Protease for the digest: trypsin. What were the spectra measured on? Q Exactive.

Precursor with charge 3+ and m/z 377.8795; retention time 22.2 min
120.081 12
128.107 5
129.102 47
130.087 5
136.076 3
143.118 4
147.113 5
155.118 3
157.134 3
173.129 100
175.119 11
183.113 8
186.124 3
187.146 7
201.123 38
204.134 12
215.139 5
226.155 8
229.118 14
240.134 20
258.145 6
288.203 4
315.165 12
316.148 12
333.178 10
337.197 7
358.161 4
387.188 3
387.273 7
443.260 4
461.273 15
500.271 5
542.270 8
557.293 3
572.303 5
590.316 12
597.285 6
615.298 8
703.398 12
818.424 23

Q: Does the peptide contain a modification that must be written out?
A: No, nothing to report.

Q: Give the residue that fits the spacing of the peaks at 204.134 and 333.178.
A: The gap amounts to 129.044; the matching residue is glutamate (E) at residue mass 129.043.

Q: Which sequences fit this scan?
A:
  LSLDLEKEGK (99%)

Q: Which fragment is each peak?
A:
173.13: a2
129.10: y1-18
201.12: b2
818.42: y7
240.13: int(EK-18)
461.27: y4
229.12: int(LD)
316.15: y3-17
315.17: y3-18
703.40: y6
590.32: y5
204.13: y2
333.18: y3
183.11: b2-18
258.15: int(EK)
130.09: y1-17
500.27: int(LEKE)
572.30: y5-18
147.11: y1
358.16: int(DLE)
443.26: y4-18
186.12: y2-18
387.19: int(EKE)

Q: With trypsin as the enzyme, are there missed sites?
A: 1 altogether: after K7.